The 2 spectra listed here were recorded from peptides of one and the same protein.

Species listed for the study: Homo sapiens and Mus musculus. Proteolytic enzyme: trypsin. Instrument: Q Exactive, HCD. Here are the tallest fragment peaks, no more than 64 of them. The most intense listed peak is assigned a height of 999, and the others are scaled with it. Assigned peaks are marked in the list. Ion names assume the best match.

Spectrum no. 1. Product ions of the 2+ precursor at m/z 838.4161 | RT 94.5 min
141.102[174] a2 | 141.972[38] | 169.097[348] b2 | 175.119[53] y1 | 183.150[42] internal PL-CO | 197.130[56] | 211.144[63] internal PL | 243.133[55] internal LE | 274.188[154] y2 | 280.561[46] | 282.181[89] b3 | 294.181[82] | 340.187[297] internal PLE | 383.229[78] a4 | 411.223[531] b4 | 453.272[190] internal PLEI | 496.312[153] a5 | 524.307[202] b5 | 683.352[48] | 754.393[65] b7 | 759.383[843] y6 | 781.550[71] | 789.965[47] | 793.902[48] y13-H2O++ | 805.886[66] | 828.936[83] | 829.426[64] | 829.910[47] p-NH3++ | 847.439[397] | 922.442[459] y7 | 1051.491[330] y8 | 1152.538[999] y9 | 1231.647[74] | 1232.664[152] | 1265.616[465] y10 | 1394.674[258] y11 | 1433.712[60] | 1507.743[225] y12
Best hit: APLEITEYPC(+57.02)VEVR (90%)

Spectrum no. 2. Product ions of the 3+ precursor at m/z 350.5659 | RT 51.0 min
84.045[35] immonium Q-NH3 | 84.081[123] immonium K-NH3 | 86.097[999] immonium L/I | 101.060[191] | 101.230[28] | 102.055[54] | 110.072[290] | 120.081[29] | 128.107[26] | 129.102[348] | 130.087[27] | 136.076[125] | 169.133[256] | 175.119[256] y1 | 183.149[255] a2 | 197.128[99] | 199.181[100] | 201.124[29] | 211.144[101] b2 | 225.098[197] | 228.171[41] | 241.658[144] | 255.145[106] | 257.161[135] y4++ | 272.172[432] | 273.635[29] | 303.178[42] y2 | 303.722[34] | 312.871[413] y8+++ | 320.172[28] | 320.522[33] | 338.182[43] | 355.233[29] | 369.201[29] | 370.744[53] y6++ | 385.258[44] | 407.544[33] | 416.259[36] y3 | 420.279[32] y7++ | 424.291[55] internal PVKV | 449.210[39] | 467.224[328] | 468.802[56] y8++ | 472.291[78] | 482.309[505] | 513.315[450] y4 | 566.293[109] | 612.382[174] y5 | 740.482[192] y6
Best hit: LPVKVPLQR (99%)

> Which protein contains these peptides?
Ankyrin-2 (ANK2, Q01484, Homo sapiens).